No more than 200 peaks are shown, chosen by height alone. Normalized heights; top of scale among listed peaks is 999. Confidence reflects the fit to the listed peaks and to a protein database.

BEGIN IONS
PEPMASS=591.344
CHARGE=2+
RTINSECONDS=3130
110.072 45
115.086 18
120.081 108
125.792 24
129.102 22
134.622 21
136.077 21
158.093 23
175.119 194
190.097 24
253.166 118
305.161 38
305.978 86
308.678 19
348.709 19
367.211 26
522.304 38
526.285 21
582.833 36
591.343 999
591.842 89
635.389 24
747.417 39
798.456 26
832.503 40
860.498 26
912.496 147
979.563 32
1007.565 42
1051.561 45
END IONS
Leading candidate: IRNYLSIFR
Probability: 0.99
Mods: none | Elemental formula: C55H88N16O13 | Monoisotopic mass: 1180.6717 Da | Intensity explained: 85% | Cleavages seen: 7 of 8 | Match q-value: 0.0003 | Protein match: Calpain-1 catalytic subunit (CAPN1, P07384) | Residues: 617-625 | Species: Homo sapiens | Order not fixed by the main ion series: I1-R2
Fragment ions: 120.08 [imm F]; 136.08 [imm Y]; 158.09 [y1-NH3+]; 175.12 [y1+]; 253.17 [b2-NH3+]; 305.16 [y2-NH3+]; 367.21 [b3-NH3+]; 522.30 [y4+]; 526.29 [y8-NH3++]; 582.83 [prec-NH3++]; 591.34 [prec++]; 591.84 [prec++ 13C]; 635.39 [y5+]; 747.42 [b6+]; 798.46 [y6+]; 832.50 [a7+]; 860.50 [b7+]; 912.50 [y7+]; 1007.57 [b8+]

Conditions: Material from Homo sapiens was analysed. Experimental condition: run type: fraction series; material: kidney cortex biopsy, pooled; fraction: gel slice 09. Proteins were subjected to digestion with trypsin. The data come from Q Exactive HF.